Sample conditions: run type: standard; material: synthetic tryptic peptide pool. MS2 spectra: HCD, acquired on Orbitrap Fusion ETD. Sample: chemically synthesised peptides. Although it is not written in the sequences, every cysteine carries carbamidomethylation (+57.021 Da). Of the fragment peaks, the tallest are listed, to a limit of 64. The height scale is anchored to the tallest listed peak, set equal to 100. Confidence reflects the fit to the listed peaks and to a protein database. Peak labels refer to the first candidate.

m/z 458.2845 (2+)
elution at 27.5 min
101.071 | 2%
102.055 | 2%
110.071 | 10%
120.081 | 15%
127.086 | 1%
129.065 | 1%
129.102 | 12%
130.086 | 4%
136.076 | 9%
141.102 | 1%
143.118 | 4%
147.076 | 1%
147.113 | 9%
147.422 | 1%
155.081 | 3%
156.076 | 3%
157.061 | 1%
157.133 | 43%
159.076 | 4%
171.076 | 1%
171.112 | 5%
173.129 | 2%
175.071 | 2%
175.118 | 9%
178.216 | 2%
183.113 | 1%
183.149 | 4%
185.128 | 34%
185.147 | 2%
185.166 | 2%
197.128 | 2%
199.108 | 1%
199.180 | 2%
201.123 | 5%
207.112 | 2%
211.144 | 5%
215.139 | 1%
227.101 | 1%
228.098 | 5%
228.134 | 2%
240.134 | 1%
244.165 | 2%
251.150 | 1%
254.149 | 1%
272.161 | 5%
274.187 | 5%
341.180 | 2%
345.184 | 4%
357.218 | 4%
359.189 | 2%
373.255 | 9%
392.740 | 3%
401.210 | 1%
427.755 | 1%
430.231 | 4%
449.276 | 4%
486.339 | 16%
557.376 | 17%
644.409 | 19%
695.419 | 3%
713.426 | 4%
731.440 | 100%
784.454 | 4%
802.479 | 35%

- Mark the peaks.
  175.12 (y1) | 274.19 (y2) | 373.26 (y3) | 486.34 (y4) | 557.38 (y5) | 644.41 (y6) | 731.44 (y7) | 802.48 (y8) | 185.13 (b2) | 272.16 (b3) | 359.19 (b4) | 430.23 (b5) | 713.43 (y7-H2O) | 357.22 (y7-H2O++) | 392.74 (y8-H2O++) | 254.15 (b3-H2O) | 341.18 (b4-H2O) | 157.13 (a2) | 244.17 (a3) | 449.28 (precursor-H2O++) | 147.08 (SS-CO internal) | 157.06 (SS-H2O internal) | 159.08 (AS internal) | 175.07 (SS internal)

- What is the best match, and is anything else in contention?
  LASSALVVR
Confidence in the match: 0.99